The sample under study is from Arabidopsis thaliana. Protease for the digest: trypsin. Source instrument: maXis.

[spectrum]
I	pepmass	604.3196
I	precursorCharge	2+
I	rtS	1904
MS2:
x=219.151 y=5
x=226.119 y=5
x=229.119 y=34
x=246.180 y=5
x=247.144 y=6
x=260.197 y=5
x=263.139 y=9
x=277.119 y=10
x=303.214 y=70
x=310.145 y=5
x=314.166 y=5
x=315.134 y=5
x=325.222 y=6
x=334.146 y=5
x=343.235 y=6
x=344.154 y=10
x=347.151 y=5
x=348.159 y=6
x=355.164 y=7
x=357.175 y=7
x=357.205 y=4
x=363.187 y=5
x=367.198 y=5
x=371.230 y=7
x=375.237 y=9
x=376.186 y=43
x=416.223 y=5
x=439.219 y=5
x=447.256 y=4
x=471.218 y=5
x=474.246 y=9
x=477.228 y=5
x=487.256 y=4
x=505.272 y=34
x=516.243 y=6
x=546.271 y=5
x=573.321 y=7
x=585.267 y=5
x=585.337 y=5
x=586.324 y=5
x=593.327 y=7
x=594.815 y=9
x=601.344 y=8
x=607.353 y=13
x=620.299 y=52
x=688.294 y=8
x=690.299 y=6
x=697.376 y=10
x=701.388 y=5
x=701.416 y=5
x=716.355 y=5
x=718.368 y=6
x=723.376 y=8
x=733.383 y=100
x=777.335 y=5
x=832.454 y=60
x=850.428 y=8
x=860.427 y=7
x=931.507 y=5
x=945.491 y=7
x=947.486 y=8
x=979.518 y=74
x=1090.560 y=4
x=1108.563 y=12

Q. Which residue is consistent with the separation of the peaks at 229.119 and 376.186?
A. Observed difference: 147.067. Matching residue: phenylalanine (F). Residue mass: 147.068.

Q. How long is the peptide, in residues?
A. The peptide has 10 residues.

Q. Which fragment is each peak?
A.
303.214	y2 +KR
505.272	y4 +SD
620.299	y5 +D
733.383	y6 +L
367.198	y6 2+
832.454	y7 +V
979.518	y8 +F
1108.563	y9 +E
229.119	b2 +VE
376.186	b3 +F
716.355	y6-NH3
1090.560	y9-H2O
546.271	y9-NH3 2+
219.151	int FV-CO
247.144	int FV
277.119	int EF

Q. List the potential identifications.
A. VEFVLDSDKR - confident, 99%

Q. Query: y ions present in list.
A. y2, y4, y5, y6, y7, y8 and y9.

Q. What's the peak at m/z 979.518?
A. Peak at m/z 979.518, assigned y8: the last 8 residues (FVLDSDKR), charge 1+.

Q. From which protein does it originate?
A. DEAD-box ATP-dependent RNA helicase 37 (RH37, Q84W89), residues 390 to 399 (not unique: other genes encoding it, 2).